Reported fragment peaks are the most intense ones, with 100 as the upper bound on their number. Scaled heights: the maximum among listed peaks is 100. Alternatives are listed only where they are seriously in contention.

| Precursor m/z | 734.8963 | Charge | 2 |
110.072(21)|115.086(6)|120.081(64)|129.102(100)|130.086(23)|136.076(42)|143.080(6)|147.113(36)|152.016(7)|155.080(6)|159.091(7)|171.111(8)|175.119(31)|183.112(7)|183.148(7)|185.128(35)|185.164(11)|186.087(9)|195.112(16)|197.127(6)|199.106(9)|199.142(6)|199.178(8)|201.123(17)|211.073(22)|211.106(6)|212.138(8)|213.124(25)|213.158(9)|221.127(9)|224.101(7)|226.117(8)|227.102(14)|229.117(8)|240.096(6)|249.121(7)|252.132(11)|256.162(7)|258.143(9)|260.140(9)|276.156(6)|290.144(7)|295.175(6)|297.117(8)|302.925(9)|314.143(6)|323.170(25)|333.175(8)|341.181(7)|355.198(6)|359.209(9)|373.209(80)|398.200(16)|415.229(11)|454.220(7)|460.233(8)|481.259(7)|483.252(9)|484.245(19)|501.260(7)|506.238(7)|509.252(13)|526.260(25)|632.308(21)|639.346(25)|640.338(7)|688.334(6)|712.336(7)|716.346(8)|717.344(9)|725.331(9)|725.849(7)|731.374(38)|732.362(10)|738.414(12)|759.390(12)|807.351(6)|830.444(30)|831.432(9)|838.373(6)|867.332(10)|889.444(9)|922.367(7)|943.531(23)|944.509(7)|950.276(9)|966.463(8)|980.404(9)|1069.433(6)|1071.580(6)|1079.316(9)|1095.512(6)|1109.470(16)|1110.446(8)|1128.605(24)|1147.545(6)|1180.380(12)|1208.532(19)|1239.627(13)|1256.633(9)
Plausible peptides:
  (+26.02)-VSQGQLVVMQPEK (90%)
Theoretical neutral mass: 1467.7755 Da
Precursor mass error: +1.7 ppm
Share of listed intensity explained: 45%
Source protein: Protein disulfide-isomerase A4 (PDIA4, P13667)
Precursor neutral mass: 1467.778 Da
Peak assignments: y1-H2O at 129.102; y3 at 373.209; y6 at 731.374; y1 at 147.113; a2 at 185.128; y7 at 830.444; b6 at 639.346; b2 at 213.124; b5 at 526.260; b3-H2O at 323.170; y10 at 1128.605; y8 at 943.531; y1-NH3 at 130.086; y5 at 632.308; y4-NH3 at 484.245; b4 at 398.200; b2-H2O at 195.112; y11-NH3 at 1239.627; b7 at 738.414; y4-H2O at 483.252; y2-H2O at 258.143; y4 at 501.260; b3 at 341.181; y3-H2O at 355.198; y2 at 276.156; y9 at 1071.580

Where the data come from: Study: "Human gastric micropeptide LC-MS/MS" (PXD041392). The sample derives from Homo sapiens. Conditions of this sample: extract: 3-10 kDa ultrafiltration fraction. Digestion protease: trypsin. Fragmentation was carried out by HCD, with Orbitrap Fusion Lumos as the instrument.